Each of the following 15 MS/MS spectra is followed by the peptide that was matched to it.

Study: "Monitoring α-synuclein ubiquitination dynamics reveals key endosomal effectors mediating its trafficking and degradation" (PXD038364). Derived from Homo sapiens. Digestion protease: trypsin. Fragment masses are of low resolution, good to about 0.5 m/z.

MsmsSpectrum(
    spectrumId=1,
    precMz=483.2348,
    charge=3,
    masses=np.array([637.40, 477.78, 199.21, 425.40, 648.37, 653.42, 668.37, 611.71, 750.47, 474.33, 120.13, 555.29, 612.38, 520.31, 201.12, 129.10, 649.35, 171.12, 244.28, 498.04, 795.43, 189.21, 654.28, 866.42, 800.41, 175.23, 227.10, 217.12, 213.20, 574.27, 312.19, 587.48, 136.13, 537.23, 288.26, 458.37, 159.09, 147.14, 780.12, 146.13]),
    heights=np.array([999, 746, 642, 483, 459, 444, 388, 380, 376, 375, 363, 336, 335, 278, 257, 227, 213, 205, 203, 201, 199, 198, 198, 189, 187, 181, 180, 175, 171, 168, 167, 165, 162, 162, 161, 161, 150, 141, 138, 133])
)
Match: SRFEQFC[+125.0477]HLR (prob. 90%)
Fragment annotation: immonium F at 120.13, y1 at 175.23, y3++ at 213.20, b2-NH3 at 227.10, b2 at 244.28, y2 at 288.26, y3 at 425.40, b4 at 520.31, b9++ at 637.40, b5 at 648.37, b5 M+1 at 649.35, y4 at 653.42, y4 M+1 at 654.28, b6 at 795.43, y5 at 800.41

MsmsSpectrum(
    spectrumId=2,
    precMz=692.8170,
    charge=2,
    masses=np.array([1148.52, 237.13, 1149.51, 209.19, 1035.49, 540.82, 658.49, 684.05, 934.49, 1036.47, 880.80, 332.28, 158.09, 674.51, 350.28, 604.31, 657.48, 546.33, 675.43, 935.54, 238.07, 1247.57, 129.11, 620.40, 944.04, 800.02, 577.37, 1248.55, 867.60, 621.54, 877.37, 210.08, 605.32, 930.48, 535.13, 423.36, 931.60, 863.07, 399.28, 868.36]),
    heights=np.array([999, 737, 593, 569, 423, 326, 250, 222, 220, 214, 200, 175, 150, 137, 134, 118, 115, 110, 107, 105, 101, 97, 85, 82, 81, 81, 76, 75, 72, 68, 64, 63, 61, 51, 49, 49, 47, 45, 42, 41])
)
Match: HVLTGSADNSC[+125.0477]R (prob. 90%)
Fragment annotation: y1-NH3 at 158.09, a2 at 209.19, b2 at 237.13, b3-H2O at 332.28, b3 at 350.28, a4 at 423.36, b6-H2O at 577.37, y4 at 604.31, y4 M+1 at 605.32, precursor-H2O++ at 684.05, a9 at 867.60, y8 at 934.49, y8 M+1 at 935.54, y9 at 1035.49, y9 M+1 at 1036.47, y10 at 1148.52, y10 M+1 at 1149.51, y11 at 1247.57, y11 M+1 at 1248.55

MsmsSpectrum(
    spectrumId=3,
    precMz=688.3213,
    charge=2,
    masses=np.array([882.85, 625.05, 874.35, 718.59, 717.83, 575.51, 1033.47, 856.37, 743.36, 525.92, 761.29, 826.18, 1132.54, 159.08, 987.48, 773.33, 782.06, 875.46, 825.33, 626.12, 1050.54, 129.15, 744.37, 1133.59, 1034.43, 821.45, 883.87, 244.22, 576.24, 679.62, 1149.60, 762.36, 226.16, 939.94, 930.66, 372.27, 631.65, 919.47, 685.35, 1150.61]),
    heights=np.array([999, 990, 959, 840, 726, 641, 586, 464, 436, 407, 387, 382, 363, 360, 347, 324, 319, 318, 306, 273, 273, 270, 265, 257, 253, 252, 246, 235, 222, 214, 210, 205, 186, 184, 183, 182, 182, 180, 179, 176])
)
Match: DKVNC[+125.0477]SFYFK (prob. 90%)
Fragment annotation: y1-H2O at 129.15, b2-H2O at 226.16, b2 at 244.22, precursor-H2O++ at 679.62, b5 at 685.35, y6 or b7 at 919.47, y7 at 1033.47, y7 M+1 at 1034.43, y8 at 1132.54, y8 M+1 at 1133.59

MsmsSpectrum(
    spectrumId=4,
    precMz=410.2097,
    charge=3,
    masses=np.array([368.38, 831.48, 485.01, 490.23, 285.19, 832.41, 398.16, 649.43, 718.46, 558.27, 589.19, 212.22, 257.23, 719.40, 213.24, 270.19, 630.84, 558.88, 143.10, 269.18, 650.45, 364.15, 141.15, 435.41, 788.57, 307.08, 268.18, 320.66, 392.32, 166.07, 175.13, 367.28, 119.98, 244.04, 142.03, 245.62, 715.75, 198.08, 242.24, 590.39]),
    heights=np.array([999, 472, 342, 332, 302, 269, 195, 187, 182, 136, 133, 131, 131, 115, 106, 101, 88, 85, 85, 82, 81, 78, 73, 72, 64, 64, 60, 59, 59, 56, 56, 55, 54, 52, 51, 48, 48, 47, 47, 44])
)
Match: IFHLEVC[+125.0477]SR (prob. 90%)
Fragment annotation: immonium F at 119.98, y1 at 175.13, y3++ at 245.62, b5++ at 320.66, b3 at 398.16, y7++ at 485.01, y3 at 490.23, y8++ at 558.27, y4 at 589.19, y5 at 718.46, y6 at 831.48, y6 M+1 at 832.41

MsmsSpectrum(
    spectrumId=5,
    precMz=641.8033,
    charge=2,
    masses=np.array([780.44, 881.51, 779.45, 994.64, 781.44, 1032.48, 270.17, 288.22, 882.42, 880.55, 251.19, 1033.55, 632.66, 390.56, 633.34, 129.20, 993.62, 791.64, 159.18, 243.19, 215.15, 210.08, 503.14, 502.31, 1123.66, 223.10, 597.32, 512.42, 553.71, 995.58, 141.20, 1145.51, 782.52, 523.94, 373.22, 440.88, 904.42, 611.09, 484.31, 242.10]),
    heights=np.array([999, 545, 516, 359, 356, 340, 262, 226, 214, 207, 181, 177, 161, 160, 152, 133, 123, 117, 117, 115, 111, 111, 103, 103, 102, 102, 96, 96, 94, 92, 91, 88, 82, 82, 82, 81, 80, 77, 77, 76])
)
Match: HLESWC[+125.0477]VQR (prob. 85%)
Fragment annotation: immonium W at 159.18, a2 at 223.10, b2 at 251.19, precursor-H2O++ at 632.66, b6 at 881.51, b6 M+1 at 882.42, y7 at 1032.48, y7 M+1 at 1033.55, y8 at 1145.51

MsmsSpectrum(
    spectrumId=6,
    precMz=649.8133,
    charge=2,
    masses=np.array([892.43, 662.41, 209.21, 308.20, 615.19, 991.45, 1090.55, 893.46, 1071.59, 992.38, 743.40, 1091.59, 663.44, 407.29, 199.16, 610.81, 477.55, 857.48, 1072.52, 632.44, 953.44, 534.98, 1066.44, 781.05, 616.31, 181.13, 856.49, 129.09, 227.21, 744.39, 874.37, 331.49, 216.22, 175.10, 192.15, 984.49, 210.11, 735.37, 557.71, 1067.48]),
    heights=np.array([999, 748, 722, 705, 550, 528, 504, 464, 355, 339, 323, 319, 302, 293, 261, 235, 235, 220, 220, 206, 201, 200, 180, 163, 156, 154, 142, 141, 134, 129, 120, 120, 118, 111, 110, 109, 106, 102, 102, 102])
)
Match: AHVVPC[+125.0477]FDASK (prob. 90%)
Fragment annotation: y1-H2O at 129.09, a2 at 181.13, b2-NH3 at 192.15, b2 at 209.21, y2-H2O at 216.22, b3 at 308.20, b4 at 407.29, y7-H2O at 874.37, y7 at 892.43, y7 M+1 at 893.46, y8 at 991.45, y8 M+1 at 992.38, y9 at 1090.55, y9 M+1 at 1091.59

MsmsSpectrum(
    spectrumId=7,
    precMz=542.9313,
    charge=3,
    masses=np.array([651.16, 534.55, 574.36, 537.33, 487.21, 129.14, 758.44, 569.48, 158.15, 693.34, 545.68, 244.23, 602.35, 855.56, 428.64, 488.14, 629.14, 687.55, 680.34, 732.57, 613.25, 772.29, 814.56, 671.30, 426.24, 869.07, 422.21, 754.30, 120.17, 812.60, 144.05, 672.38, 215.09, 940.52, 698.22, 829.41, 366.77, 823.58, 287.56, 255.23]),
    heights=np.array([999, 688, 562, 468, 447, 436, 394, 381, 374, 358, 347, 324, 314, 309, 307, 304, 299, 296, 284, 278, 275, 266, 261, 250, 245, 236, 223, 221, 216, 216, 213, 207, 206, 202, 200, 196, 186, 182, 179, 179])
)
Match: PC[+125.0477]SEETPAISPSKR (prob. 90%)
Fragment annotation: y1-NH3 at 158.15, y4++ at 244.23, b7-H2O++ at 426.24, y8++ at 428.64, y4 at 487.21, precursor-H2O+++ at 537.33, y5 at 574.36, y12++ at 651.16, b5 at 671.30, y6 at 687.55, b6-H2O at 754.30, y7 at 758.44, b6 at 772.29, y8 at 855.56, b8 at 940.52

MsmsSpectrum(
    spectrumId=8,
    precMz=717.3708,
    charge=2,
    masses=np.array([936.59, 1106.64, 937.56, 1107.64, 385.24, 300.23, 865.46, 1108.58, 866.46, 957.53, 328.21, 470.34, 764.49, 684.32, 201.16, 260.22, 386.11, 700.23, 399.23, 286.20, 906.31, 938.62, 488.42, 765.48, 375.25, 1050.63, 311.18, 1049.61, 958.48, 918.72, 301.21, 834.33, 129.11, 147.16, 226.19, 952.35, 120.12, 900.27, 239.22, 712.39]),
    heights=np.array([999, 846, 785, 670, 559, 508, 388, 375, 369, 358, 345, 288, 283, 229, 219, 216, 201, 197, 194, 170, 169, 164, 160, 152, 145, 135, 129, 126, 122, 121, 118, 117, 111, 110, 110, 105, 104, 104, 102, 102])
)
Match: VC[+125.0477]GLATFEIDLK (prob. 90%)
Fragment annotation: immonium F at 120.12, y1-H2O at 129.11, y1 at 147.16, y2 at 260.22, a2 at 300.23, b2-NH3 at 311.18, b2 at 328.21, y3 at 375.25, b3 at 385.24, b3 M+1 at 386.11, a4 or y4-H2O at 470.34, y4 at 488.42, y6 at 764.49, y6 M+1 at 765.48, y7 at 865.46, y8 at 936.59, y9 at 1049.61, y10 at 1106.64, y10 M+1 at 1107.64

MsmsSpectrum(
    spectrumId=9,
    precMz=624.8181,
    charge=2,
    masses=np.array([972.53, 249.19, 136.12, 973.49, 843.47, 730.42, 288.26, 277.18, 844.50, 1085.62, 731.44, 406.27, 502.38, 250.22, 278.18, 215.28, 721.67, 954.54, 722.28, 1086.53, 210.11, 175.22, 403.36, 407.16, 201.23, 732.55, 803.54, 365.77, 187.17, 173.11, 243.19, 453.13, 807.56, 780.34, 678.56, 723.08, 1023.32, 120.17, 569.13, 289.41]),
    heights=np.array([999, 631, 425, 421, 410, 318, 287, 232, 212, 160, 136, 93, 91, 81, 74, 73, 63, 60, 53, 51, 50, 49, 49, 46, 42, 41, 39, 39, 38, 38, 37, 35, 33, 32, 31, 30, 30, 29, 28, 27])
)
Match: YLELC[+125.0477]VDLR (prob. 90%)
Fragment annotation: y1 at 175.22, a2 at 249.19, b2 at 277.18, y2 at 288.26, y5++ at 365.77, y3 at 403.36, b3 at 406.27, y4 at 502.38, y5 at 730.42, y5 M+1 at 731.44, y6 at 843.47, y6 M+1 at 844.50, y7-H2O at 954.54, y7 at 972.53, y7 M+1 at 973.49, y8 at 1085.62, y8 M+1 at 1086.53

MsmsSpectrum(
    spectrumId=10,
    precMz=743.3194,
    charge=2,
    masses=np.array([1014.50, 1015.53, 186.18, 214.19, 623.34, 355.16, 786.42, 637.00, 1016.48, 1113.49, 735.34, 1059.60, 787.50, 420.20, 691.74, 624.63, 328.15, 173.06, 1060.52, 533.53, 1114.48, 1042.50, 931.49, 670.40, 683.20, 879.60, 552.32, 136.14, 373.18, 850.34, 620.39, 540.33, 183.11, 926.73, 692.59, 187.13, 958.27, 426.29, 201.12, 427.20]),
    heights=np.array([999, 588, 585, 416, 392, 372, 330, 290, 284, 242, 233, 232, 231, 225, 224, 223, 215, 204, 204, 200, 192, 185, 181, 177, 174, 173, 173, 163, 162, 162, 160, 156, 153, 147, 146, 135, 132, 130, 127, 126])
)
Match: EAGDVC[+125.0477]YADVYR (prob. 90%)
Fragment annotation: immonium Y at 136.14, a2 at 173.06, b2-H2O at 183.11, b2 at 201.12, b4-H2O at 355.16, b4 at 373.18, y3-NH3 at 420.20, y4 at 552.32, y5 at 623.34, y6 at 786.42, y7 at 1014.50, y7 M+1 at 1015.53, y8 at 1113.49, y8 M+1 at 1114.48

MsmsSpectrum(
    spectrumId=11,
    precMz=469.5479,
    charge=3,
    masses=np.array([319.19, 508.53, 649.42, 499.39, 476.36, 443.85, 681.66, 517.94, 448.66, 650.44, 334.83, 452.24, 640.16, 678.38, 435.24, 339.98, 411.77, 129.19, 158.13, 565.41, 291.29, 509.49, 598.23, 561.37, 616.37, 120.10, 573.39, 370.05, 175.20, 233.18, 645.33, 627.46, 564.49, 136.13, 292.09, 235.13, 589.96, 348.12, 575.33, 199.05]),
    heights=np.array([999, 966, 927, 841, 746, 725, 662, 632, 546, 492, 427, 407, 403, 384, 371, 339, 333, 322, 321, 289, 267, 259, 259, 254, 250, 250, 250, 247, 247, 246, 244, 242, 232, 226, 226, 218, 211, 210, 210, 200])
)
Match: C[+125.0477]YEM[+15.9949]ASHLRR (prob. 90%)
Fragment annotation: immonium Y at 136.13, y1 at 175.20, y4++ at 291.29, y5++ at 334.83, b5++ or y6++ at 370.05, b9+++ at 411.77, y7++ at 443.85, y8++ at 508.53, y9++ at 589.96

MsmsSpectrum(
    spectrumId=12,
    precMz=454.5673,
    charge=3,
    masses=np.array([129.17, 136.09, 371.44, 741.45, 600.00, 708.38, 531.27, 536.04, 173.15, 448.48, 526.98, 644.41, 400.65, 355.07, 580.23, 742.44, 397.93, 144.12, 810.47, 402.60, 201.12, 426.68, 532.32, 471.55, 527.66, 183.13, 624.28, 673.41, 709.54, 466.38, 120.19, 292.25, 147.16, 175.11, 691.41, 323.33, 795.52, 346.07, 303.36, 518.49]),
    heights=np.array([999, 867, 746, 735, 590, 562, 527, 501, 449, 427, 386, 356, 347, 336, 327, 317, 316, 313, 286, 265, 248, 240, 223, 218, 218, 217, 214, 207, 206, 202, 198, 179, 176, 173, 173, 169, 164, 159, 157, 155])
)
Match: YKEAEPLC[+125.0477]KR (prob. 90%)
Fragment annotation: immonium Y at 136.09, y1 at 175.11, b2 at 292.25, y2 at 303.36, y5++ at 371.44, y9+++ at 400.65, y7++ at 471.55, y3 at 531.27, y3 M+1 at 532.32, y8++ at 536.04, y9++ at 600.00, y4 at 644.41, y5 at 741.45, y5 M+1 at 742.44

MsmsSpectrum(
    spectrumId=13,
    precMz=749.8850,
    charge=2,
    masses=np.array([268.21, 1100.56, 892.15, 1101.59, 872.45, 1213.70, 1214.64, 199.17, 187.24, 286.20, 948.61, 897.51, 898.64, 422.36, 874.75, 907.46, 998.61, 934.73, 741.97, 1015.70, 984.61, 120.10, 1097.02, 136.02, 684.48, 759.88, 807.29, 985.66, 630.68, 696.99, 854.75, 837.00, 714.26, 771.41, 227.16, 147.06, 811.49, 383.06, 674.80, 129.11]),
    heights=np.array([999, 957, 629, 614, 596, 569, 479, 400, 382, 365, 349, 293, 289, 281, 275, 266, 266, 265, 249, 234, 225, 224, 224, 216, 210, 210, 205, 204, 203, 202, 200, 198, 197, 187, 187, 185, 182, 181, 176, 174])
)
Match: ATILC[+125.0477]TSYVQFK (prob. 90%)
Fragment annotation: immonium F at 120.10, y1-H2O at 129.11, immonium Y at 136.02, y1 at 147.06, b3-H2O at 268.21, b3 at 286.20, y3 at 422.36, y5 at 684.48, y6 at 771.41, y7 at 872.45, y8 at 1100.56, y8 M+1 at 1101.59, y9 at 1213.70, y9 M+1 at 1214.64

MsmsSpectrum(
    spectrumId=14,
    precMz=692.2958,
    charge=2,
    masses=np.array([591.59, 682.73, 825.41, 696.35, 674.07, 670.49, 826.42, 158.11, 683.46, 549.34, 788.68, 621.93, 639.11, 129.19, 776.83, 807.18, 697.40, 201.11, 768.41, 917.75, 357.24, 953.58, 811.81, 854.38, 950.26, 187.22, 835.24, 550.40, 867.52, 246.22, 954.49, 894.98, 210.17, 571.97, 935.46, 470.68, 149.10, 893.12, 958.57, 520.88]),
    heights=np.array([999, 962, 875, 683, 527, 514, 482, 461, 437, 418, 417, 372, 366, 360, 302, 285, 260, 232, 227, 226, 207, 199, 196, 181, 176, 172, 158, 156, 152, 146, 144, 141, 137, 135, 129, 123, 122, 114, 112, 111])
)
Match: SDC[+125.0477]KEFSSEAR (prob. 90%)
Fragment annotation: y2 at 246.22, y3-H2O at 357.24, y5 at 549.34, y5 M+1 at 550.40, y9++ at 591.59, precursor-H2O++ at 683.46, y6 at 696.35, y6 M+1 at 697.40, y7 at 825.41, y7 M+1 at 826.42, b6 at 835.24, y8-H2O at 935.46, y8 at 953.58, y8 M+1 at 954.49

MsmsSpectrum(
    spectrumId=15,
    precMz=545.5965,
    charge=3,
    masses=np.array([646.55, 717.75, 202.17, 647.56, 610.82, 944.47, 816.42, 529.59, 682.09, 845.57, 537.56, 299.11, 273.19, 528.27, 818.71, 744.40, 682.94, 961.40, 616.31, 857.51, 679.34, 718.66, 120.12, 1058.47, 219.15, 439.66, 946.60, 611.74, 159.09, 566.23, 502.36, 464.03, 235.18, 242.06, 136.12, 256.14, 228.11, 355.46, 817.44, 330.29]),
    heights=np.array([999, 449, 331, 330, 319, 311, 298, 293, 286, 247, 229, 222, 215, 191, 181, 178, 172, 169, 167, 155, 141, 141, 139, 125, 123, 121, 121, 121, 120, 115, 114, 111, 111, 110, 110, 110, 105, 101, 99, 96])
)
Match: SNAAAYLQHLC[+125.0477]YR (prob. 90%)
Fragment annotation: immonium Y at 136.12, b2 at 202.17, b3-NH3 at 256.14, b3 at 273.19, y7++ at 529.59, y3 at 566.23, y8++ at 610.82, y9++ at 646.55, y4 at 679.34, y10++ at 682.09, y11++ at 717.75, y5 at 816.42, y5 M+1 at 817.44, y6 at 944.47